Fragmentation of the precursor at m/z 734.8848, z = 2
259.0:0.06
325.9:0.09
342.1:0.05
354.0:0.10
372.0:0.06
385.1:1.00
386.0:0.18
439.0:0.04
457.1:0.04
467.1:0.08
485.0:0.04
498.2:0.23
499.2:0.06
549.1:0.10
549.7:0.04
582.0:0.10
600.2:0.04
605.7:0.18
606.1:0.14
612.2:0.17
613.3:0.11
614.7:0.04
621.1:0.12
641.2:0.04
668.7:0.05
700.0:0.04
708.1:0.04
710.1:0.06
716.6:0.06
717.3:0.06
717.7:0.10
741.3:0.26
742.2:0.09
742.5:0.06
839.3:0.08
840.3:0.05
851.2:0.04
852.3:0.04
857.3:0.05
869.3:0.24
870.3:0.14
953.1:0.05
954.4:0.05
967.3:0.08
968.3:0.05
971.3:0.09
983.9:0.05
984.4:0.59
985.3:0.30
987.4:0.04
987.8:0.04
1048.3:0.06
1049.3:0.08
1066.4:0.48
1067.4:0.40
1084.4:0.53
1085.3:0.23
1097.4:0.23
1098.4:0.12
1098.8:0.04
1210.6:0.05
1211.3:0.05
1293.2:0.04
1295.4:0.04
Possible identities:
1. EEILDQENLPLR (prob. 99%)
PTMs: none | Formula: C63H105N17O23 | Theoretical neutral mass: 1467.7569 Da | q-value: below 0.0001 | Order taken from the database: P10-R12
Interpreted peaks: b2 (259.0); b3-H2O (354.0); b3 (372.0); y3 (385.1); y3 isotope (386.0); a4 (457.1); b4-H2O (467.1); b4 (485.0); y4 (498.2); y4 isotope (499.2); y9 2+ (549.1); b5-H2O (582.0); b5 (600.2); y10 2+ (605.7); y5 (612.2); b6-H2O (710.1); y6 (741.3); y6 isotope (742.2); b7-H2O (839.3); b7 (857.3); y7 (869.3); y7 isotope (870.3); b8-NH3 (954.4); y8-NH3 (967.3); y8-NH3 isotope (968.3); b8 (971.3); y8 (984.4); y8 isotope (985.3); b9-H2O (1066.4); b9-H2O isotope (1067.4); b9 (1084.4); b9 isotope (1085.3); y9 (1097.4); y9 isotope (1098.4); y10 (1210.6)

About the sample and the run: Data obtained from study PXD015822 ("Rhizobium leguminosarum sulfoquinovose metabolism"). The analysed material came from Rhizobium cf. leguminosarum. The sample: material: whole cell lysate; treatment: sulfoquinovose. Protease for the digest: trypsin. Measured on LTQ Orbitrap Elite (CID). Fragments were measured at unit resolution, so match them within 0.5 m/z.